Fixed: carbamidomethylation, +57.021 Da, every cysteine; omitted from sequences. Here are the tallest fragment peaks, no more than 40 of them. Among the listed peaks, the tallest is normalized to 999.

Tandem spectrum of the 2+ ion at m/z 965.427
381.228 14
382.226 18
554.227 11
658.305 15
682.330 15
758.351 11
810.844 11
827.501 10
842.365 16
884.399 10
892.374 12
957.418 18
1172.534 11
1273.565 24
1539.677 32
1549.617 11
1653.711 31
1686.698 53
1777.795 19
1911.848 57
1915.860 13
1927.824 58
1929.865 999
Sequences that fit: {"YINHETQTTCWDHPK": 0.99}
Modifications: only the fixed ones
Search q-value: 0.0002
Protein match: Dystrophin (DMD, P11532)
Position in protein: 3073-3087
Organism: Homo sapiens
Observed mass: 1928.839 Da
Peptide ends: one end was not made by the enzyme
Order not fixed by the main ion series: Y1-I2, H4-E5, Q7-T9, W11-D12
What each peak is:
381.228	y3
682.330	y5
758.351	b6
842.365	y6
892.374	b14^2+
1172.534	y9
1273.565	y10
1539.677	y12
1549.617	b12
1653.711	y13
1686.698	b13
1929.865	parent

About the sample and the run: Taxonomy: Homo sapiens. The protease used was trypsin. The instrument used was timsTOF Pro. Peaks come from MaxQuant's processed lists, in which most multiply charged fragments are given as 1+.